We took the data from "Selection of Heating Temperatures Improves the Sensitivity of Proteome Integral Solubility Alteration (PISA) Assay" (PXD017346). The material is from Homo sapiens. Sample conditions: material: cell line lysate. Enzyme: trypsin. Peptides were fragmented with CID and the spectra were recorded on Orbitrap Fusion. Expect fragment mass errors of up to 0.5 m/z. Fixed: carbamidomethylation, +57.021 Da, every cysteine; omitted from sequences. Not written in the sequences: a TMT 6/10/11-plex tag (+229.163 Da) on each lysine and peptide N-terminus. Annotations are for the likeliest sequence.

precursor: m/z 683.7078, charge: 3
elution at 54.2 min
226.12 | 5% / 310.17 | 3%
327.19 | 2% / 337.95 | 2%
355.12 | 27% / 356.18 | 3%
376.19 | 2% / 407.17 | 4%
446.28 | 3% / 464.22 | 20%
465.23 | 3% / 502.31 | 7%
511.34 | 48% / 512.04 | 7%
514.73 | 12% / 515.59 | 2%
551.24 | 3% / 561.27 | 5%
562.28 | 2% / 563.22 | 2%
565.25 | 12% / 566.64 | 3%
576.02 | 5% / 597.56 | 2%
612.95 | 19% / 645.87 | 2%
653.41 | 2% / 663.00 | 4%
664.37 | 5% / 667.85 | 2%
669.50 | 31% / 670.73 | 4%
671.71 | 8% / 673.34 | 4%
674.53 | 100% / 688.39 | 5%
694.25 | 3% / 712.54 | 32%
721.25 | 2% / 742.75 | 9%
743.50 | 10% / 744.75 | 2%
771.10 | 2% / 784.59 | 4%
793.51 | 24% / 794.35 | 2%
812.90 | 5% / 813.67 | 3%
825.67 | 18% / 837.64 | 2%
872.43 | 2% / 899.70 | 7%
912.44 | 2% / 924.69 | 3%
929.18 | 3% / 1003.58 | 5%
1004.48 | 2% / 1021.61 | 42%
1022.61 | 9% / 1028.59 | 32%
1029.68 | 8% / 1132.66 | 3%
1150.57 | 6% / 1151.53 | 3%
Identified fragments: 407.17 y(3) +TMR, 464.22 y(4) +G, 565.25 y(5) +T, 712.54 y(6) +F, 825.67 y(7) +L, 924.69 y(8) +V, 1021.61 y(9) +P, 511.34 y(9)^2, 1150.57 y(10) +E, 576.02 y(10)^2, 688.39 y(12)^2 +PQ, 561.27 b(3) +MSI, 674.53 b(4) +I, 899.70 b(6) +PQ, 1028.59 b(7) +E, 514.73 b(7)^2, 612.95 b(9)^2 +PV, 669.50 b(10)^2 +L, 742.75 b(11)^2 +F, 793.51 b(12)^2 +T, 446.28 y(4)-H2O, 1003.58 y(9)-H2O, 1132.66 y(10)-H2O, 784.59 b(12)-H2O^2, 465.23 y(4) 13C, 562.28 b(3) 13C, 1004.48 y(9)-H2O 13C, 1022.61 y(9) 13C, 1029.68 b(7) 13C, 1151.53 y(10) 13C
Leading candidate: MSIIPQEPVLFTGTMR (confidence 0.99)
PTMs: only the fixed ones | Molecular formula: C89[13C]4H154N21[15N]O25S2 | Monoisotopic mass: 2048.1001 Da | Precursor mass error: +0.7 ppm | Share of listed intensity explained: 77% | Bonds covered: 10 of 15 | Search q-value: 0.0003 | Protein: ATP-binding cassette sub-family C member 4 (ABCC4, O15439) | Organism: Homo sapiens | Measured neutral mass: 2048.102 Da | Order not fixed by the main ion series: M1-I3, P5-Q6, T14-R16